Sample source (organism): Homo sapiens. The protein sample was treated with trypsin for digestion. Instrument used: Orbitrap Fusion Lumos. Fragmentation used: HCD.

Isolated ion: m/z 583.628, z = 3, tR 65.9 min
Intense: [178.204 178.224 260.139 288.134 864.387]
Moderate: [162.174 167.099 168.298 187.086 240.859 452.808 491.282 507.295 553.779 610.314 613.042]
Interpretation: TWEILK[GG]EDESGSLK
Certainty: 90%
Calculated monoisotopic mass: 1747.8628 Da; Intensity explained: 40%; Backbone bonds with an ion: 5 of 13
Ions assigned:
* 260.139 = a_2
* 288.134 = b_2
* 491.282 = y_5
* 553.779 = y_9(2+)
* 610.314 = y_10(2+)
* 864.387 = y_8